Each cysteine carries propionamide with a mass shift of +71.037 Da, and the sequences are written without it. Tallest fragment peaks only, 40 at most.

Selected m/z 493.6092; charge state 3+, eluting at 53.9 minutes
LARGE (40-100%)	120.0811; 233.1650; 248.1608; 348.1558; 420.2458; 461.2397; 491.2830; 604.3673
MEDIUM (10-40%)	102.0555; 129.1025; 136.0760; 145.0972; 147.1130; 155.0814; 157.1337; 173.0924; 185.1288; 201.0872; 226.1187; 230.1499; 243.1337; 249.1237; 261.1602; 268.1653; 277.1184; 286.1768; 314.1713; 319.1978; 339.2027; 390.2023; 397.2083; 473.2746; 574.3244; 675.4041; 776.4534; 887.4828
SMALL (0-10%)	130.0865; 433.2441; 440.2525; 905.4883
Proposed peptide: IFEALETALATATK
Probability correct: 99%
Not ruled out: none
PTMs: none
Backbone bonds with an ion: 12 of 13
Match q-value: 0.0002
Order not shown by the fragments: I1-F2
Fragment assignments: 102.0555 imm E, 120.0811 imm F, 129.1025 y1-H2O, 130.0865 y1-NH3, 145.0972 int TA-CO, 147.1130 y1, 155.0814 int TA-H2O, 157.1337 int AL-CO, 173.0924 int TA, 185.1288 int AL, 201.0872 int EA, 230.1499 y2-H2O, 233.1650 a2, 243.1337 int LE, 248.1608 y2, 249.1237 int FE-CO, 261.1602 b2, 268.1653 int TAL-H2O, 277.1184 int FE, 286.1768 int TAL, 314.1713 int EAL, 319.1978 y3, 348.1558 int FEA, 390.2023 b3, 420.2458 y4, 433.2441 a4, 461.2397 b4, 473.2746 y5-H2O, 491.2830 y5, 574.3244 b5, 604.3673 y6, 675.4041 y7, 776.4534 y8, 887.4828 y9-H2O, 905.4883 y9

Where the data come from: Digestion protease: trypsin. The experiment used Q Exactive as its mass spectrometer.